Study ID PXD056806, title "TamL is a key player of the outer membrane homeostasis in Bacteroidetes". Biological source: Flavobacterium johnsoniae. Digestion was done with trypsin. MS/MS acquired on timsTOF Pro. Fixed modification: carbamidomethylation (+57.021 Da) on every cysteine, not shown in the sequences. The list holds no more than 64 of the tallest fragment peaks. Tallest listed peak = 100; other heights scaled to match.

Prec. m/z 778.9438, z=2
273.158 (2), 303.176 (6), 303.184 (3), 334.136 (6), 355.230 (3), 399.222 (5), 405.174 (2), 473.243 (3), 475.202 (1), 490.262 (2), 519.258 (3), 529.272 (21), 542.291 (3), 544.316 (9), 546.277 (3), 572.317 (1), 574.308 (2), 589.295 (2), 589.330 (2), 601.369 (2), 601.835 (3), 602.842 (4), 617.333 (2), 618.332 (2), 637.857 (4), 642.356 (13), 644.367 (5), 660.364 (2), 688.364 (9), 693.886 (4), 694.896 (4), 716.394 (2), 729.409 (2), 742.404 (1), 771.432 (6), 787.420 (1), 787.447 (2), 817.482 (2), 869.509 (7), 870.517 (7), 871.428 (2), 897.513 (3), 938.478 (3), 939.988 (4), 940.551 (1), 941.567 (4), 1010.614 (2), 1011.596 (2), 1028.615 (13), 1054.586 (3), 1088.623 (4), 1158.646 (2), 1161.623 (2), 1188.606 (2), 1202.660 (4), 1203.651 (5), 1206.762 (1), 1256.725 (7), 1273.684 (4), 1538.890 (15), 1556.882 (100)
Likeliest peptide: VALADFAVKLPEQR (99%)
Modifications: none
Monoisotopic mass: 1555.8722 Da
Matched intensity: 62%
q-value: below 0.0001
Order not shown by the fragments: P11-E12, Q13-R14
Annotation: prec 1556.882, y4 529.272, y5 642.356, b10 1028.615, b7 688.364, y9^2+ 544.316, y7 869.509, y2 303.176, y11 1273.684, y10 1202.660, y12^2+ 693.886, y10^2+ 601.835, b9-18 897.513, b4 355.230, internal ADFA 405.174, y13^2+ 729.409, a6 589.330, b8 787.447, b6 617.333, b10-18 1010.614, b10-17 1011.596, y8 940.551